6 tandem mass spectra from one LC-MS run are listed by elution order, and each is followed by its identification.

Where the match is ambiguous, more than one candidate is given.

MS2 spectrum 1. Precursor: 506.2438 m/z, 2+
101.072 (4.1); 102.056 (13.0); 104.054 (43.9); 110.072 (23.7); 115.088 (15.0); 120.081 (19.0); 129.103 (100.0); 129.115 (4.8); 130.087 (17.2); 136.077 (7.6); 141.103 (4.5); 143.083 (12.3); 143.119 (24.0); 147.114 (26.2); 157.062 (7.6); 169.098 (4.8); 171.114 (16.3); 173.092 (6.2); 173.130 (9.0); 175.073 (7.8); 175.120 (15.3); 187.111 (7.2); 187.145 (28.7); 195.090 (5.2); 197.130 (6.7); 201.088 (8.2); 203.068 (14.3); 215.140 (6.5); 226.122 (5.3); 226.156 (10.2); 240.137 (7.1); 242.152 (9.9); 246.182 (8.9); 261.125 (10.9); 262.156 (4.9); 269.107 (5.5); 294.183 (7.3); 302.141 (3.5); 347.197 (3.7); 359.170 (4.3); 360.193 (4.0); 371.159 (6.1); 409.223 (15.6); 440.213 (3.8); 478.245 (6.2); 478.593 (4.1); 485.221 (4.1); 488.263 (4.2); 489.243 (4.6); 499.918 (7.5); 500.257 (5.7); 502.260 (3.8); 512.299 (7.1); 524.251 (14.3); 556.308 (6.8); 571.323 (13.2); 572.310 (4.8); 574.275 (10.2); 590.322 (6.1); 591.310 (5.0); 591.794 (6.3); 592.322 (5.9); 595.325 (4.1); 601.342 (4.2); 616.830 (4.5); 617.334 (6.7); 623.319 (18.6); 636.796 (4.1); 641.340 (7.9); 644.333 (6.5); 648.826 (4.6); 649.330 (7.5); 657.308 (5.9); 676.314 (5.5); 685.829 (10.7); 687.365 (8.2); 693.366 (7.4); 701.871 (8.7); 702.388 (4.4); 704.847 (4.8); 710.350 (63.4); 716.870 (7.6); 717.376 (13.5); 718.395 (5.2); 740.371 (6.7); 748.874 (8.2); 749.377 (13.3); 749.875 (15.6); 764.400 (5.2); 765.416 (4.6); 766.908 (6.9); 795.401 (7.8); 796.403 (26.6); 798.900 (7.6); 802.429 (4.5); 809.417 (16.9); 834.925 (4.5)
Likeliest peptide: SDVSVDFSR
Confidence: 99%
Mods: none | Mass error: +6.1 ppm | Protein: D-lysine 5,6-aminomutase alpha subunit (DEACI_2074, A0A8S0W384) | Residues: 707-715
Peak assignments: 175.120 = y1; 262.156 = y2; 409.223 = y3; 524.251 = y4; 623.319 = y5; 710.350 = y6; 809.417 = y7; 203.068 = b2; 371.159 = b4-H2O; 175.073 = a2; 120.081 = imm. F; 129.115 = imm. R

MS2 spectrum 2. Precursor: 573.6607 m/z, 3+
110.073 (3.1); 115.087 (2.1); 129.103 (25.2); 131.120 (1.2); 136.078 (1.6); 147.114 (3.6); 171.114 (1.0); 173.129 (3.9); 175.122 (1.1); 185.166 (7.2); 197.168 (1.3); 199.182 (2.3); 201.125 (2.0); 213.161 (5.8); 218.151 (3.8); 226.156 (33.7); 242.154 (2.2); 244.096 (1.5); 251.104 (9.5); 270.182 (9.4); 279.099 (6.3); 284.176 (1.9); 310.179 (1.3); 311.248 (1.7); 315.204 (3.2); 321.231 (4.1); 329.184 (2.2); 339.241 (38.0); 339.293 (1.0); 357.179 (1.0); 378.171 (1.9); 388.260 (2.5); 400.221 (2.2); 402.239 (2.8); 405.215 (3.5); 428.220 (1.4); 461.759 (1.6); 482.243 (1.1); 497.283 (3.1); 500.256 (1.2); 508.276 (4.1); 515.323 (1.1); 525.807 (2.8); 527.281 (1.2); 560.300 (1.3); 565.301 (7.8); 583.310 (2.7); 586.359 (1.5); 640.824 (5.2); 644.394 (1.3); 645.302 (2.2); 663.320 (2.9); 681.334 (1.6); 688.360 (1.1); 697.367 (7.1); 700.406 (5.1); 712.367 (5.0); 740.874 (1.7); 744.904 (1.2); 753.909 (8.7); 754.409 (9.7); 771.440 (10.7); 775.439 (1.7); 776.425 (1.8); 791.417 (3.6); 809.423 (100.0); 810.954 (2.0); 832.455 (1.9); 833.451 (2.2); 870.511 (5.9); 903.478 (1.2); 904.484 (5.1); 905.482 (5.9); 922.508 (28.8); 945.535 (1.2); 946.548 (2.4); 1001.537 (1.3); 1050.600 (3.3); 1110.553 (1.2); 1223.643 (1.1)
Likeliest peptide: VLIIDGDLRNPTQHK
Confidence: 90%
Mods: none | Mass error: +7.4 ppm | Protein: non-specific protein-tyrosine kinase (DEACI_2068, A0A8S0X7B2) | Residues: 68-82
Peak assignments: 147.114 = y1; 284.176 = y2; 497.283 = y8++; 583.310 = y10++; 640.824 = y11++; 697.367 = y12++; 753.909 = y13++; 213.161 = b2; 129.103 = y1-H2O; 688.360 = y12-H2O++; 744.904 = y13-H2O++; 185.166 = a2; 110.073 = imm. H; 754.409 = y13++ 13C
Another precursor seems to contribute: PKIPFGPTYK (2+, m/z 574.33): 226.156 = b2; 310.179 = y2; 339.241 = b3; 508.276 = y4; 565.301 = y5; 712.367 = y6; 809.423 = y7; 922.508 = y8; 1050.600 = y9

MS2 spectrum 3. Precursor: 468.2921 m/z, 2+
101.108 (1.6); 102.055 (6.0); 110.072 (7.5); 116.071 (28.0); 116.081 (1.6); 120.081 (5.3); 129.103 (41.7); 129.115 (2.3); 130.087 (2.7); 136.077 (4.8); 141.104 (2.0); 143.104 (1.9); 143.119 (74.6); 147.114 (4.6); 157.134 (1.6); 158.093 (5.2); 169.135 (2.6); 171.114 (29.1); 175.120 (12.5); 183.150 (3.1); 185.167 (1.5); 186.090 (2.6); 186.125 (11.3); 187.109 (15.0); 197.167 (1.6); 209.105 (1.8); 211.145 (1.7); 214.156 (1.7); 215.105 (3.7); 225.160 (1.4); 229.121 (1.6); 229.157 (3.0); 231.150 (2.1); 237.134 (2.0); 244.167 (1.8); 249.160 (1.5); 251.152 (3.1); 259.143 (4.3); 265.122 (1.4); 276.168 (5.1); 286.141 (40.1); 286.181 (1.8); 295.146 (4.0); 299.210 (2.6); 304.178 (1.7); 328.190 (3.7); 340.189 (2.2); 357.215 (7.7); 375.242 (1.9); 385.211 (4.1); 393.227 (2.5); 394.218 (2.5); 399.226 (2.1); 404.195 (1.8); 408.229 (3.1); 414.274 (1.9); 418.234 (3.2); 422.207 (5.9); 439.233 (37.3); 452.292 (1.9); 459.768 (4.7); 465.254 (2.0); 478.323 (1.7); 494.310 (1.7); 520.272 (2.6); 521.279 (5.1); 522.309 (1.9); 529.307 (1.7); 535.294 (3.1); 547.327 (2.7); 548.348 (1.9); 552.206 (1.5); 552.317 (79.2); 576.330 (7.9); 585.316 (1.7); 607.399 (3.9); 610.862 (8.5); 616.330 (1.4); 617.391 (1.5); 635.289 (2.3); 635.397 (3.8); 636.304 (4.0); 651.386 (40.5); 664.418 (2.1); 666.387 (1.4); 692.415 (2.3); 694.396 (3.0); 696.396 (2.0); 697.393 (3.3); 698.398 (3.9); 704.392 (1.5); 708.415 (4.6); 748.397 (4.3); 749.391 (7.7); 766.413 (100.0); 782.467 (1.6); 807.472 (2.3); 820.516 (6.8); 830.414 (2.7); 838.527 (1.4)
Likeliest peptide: KVFFLGKP
Confidence: 90%
Mods: none | Mass error: +6.0 ppm | Protein: Uncharacterized protein (DEACI_0150, A0A8S0WKQ0) | Residues: 207-214
Peak assignments: 116.071 = y1; 244.167 = y2; 414.274 = y4; 708.415 = y6; 807.472 = y7; 375.242 = b3; 522.309 = b4; 635.397 = b5; 692.415 = b6; 820.516 = b7; 211.145 = b2-NH3; 617.391 = b5-H2O; 101.108 = a1; 607.399 = a5; 120.081 = imm. F
Another precursor seems to contribute: GLDVIYTR (2+, m/z 468.76): 171.114 = b2; 175.120 = y1; 276.168 = y2; 286.141 = b3; 385.211 = b4; 439.233 = y3; 552.317 = y4; 651.386 = y5; 766.413 = y6

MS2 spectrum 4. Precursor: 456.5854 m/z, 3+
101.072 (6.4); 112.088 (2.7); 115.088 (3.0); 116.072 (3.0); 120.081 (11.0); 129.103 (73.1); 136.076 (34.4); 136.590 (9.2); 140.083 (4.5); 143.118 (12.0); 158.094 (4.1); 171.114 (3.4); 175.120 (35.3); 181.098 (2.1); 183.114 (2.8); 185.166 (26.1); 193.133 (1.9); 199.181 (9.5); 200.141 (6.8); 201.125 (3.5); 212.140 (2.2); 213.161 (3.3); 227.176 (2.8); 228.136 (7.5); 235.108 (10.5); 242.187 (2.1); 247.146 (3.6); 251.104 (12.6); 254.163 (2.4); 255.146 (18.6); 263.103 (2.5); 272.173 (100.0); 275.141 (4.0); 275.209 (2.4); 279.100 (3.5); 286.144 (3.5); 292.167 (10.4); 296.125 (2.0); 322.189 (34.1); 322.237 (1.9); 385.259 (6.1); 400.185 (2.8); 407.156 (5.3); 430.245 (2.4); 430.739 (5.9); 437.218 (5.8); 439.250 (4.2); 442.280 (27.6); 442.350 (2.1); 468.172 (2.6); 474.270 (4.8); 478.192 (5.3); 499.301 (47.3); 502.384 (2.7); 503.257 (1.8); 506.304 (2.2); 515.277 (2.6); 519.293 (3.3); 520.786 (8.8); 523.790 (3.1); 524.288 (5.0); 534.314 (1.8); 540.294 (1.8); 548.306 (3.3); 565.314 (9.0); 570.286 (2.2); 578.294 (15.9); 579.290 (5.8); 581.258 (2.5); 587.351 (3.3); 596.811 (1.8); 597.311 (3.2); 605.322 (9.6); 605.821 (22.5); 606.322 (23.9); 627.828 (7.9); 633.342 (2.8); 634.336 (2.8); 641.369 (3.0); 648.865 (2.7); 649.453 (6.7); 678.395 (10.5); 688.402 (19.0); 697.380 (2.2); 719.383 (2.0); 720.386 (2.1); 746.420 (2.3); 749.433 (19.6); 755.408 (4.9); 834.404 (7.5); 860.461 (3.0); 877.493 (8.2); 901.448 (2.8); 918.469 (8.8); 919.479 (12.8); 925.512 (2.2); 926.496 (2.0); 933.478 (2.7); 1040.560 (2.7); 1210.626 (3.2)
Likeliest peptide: LVDYQALKDFR
Confidence: 99%
Mods: none | Mass error: +7.2 ppm | Protein: Pyruvate:ferredoxin oxidoreductase (DEACI_1074, A0A8S0WWS8) | Residues: 194-204
Peak assignments: 175.120 = y1; 322.189 = y2; 437.218 = y3; 565.314 = y4; 678.395 = y5; 749.433 = y6; 877.493 = y7; 439.250 = y7++; 1040.560 = y8; 520.786 = y8++; 578.294 = y9++; 627.828 = y10++; 213.161 = b2; 523.790 = b9++; 597.311 = b10++; 158.094 = y1-NH3; 860.461 = y7-NH3; 430.245 = y7-H2O++; 430.739 = y7-NH3++; 185.166 = a2; 407.156 = internal DYQ; 478.192 = internal DYQA; 101.072 = imm. Q; 112.088 = imm. R-NH3; 120.081 = imm. F; 136.076 = imm. Y

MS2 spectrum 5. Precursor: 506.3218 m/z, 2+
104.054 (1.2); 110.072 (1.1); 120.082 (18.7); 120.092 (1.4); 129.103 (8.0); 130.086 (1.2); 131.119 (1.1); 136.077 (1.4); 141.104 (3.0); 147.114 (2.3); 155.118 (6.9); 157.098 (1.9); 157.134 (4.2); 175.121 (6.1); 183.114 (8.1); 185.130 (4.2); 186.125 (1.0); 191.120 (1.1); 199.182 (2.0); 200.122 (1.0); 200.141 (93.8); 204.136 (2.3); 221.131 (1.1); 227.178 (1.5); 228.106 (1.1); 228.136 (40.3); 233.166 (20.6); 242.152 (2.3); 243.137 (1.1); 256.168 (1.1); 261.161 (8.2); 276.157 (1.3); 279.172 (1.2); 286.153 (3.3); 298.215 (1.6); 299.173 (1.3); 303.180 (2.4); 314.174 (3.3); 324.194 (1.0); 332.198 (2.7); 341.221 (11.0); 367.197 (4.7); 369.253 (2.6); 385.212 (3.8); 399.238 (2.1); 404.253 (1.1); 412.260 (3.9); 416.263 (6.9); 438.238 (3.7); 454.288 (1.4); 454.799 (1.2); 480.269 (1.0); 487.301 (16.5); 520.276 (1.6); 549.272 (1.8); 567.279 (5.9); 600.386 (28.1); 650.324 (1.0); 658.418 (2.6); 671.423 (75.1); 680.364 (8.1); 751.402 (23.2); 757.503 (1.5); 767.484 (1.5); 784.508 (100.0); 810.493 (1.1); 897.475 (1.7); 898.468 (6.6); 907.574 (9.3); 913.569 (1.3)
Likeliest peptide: NIIALAIQR
Confidence: 99%
Mods: none | Mass error: +5.3 ppm | Protein: Ribonuclease Y (rny, A0A8S0WH74) | Residues: 188-196
Peak assignments: 175.121 = y1; 303.180 = y2; 416.263 = y3; 487.301 = y4; 600.386 = y5; 671.423 = y6; 784.508 = y7; 228.136 = b2; 341.221 = b3; 412.260 = b4; 286.153 = y2-NH3; 399.238 = y3-NH3; 767.484 = y7-NH3; 324.194 = b3-NH3; 200.141 = a2; 157.134 = internal IA-CO; 185.130 = internal IA; 199.182 = internal II-CO; 227.178 = internal II; 242.152 = internal IQ; 256.168 = internal ALA; 298.215 = internal IIA; 369.253 = internal IALA
Another precursor seems to contribute: LFALEAYGK (2+, m/z 506.28): 147.114 = y1; 204.136 = y2; 261.161 = b2; 332.198 = b3; 367.197 = y3; 438.238 = y4; 567.279 = y5; 680.364 = y6; 751.402 = y7; 898.468 = y8

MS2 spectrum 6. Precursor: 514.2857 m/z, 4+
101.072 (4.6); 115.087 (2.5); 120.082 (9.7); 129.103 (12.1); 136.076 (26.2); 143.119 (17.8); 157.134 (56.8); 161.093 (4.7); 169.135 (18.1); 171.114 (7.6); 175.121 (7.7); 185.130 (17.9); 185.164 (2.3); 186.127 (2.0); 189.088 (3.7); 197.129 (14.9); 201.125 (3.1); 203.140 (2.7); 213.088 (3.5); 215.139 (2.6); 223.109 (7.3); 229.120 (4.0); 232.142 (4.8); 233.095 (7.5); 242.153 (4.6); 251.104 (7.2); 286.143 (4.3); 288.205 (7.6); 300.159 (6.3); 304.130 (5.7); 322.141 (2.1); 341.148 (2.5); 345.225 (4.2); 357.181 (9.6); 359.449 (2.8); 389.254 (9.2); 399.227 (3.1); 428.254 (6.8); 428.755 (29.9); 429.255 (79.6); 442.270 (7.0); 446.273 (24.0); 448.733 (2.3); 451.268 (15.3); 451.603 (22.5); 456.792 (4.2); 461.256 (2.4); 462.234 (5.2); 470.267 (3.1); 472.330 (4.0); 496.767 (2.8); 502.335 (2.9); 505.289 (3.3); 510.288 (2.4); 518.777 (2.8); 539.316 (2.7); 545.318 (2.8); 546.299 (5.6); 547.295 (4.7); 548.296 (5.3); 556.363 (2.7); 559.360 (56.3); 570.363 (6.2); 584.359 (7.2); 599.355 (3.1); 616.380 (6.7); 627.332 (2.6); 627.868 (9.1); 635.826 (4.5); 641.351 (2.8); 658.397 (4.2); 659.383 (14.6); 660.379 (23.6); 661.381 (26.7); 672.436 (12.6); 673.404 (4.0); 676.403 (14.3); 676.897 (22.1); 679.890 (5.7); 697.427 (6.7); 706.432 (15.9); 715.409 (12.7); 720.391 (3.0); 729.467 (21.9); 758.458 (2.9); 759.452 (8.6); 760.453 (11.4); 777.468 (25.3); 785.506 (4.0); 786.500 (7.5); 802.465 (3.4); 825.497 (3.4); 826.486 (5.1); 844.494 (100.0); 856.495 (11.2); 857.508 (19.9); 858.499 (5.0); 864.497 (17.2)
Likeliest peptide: LGSDGKLHDIFSPANLTIR
Confidence: 90%
Mods: none | Mass error: +8.8 ppm | Protein: Cupredoxin (DEACI_1112, A0A8S0W7A7) | Residues: 191-209
Peak assignments: 175.121 = y1; 288.205 = y2; 389.254 = y3; 502.335 = y4; 616.380 = y5; 171.114 = b2; 462.234 = b9++; 518.777 = b10++; 635.826 = b12++; 627.332 = b18+++; 186.127 = y3-H2O++; 599.355 = y5-NH3; 143.119 = a2; 120.082 = imm. F
Another precursor seems to contribute: AIDGLLTIGR (2+, m/z 514.81): 185.130 = b2; 232.142 = y2; 300.159 = b3; 345.225 = y3; 357.181 = b4; 446.273 = y4; 559.360 = y5; 729.467 = y7; 844.494 = y8

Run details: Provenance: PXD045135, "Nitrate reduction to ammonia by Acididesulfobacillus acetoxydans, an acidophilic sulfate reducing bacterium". The sample under study is from Acididesulfobacillus acetoxydans. Recorded for this sample: strain: DSM 29876; material: cells; medium: anoxic basal medium with glycerol and yeast extract; time: mid-exponential phase; treatment: nitrate as electron acceptor (20 mM nitrate). Protein cleavage by trypsin. Instrument: Orbitrap Exploris 480; fragmentation: HCD.